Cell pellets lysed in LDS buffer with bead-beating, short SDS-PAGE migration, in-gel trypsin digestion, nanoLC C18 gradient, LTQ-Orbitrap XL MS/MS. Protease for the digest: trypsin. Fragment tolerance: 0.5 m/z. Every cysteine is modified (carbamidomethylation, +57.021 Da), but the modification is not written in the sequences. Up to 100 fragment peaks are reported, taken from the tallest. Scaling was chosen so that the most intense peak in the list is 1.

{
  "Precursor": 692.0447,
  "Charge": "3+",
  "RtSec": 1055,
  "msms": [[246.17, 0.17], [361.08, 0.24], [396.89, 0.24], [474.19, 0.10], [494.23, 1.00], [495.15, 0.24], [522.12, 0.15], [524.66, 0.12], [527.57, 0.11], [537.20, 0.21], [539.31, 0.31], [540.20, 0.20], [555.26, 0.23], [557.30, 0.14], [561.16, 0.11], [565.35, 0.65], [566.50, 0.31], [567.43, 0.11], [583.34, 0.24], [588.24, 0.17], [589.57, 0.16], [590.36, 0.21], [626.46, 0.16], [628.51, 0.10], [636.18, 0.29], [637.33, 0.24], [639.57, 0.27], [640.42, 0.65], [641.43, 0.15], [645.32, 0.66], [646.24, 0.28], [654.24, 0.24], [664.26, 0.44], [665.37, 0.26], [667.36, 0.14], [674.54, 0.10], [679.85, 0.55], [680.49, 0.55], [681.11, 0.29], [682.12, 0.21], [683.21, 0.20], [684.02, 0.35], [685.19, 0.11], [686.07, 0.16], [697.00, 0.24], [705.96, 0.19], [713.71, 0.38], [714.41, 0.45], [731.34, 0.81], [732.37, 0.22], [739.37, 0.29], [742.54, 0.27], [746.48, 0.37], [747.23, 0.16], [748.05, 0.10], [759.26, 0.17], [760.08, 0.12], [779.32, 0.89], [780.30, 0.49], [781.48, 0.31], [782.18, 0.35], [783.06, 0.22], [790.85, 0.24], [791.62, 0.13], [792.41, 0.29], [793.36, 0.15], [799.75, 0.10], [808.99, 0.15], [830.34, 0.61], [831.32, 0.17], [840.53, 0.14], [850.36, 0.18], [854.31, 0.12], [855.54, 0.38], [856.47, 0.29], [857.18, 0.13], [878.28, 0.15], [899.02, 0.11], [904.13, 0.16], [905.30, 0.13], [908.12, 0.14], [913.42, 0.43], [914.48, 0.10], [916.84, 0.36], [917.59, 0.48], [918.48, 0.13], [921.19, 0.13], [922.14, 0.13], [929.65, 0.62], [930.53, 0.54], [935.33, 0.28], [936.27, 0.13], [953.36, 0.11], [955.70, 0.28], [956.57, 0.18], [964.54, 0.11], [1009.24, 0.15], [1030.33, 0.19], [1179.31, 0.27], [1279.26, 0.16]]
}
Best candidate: QLDTVKPEDLGVDVAPHLK, firm, 99%
Modifications: none
Chemical formula: C92H152N24O30
Monoisotopic mass: 2073.1106 Da
Precursor mass error: +0.8 ppm
Intensity explained: 25%
Cleavages seen: 10 of 18
Source protein: Electron transfer flavoprotein subunit beta (etfB_1, A0A2P4RIU7)
Protein positions: 198-216
Measured neutral mass: 2073.112 Da
Fragment assignments: 494.23 is y4, 565.35 is y5, 664.26 is y6, 779.32 is y7, 878.28 is y8, 935.33 is y9, 524.66 is y10(2+), 759.26 is y14(2+), 808.99 is y15(2+), 916.84 is y17(2+), 557.30 is b5, 705.96 is b13(2+), 790.85 is b15(2+), 667.36 is b6-H2O, 746.48 is b14-H2O(2+), 908.12 is b17(2+) or y17-H2O(2+), 964.54 is b18(2+) or y18-H2O(2+), 495.15 is y4 M+1, 566.50 is y5 M+1, 780.30 is y7 M+1, 936.27 is y9 M+1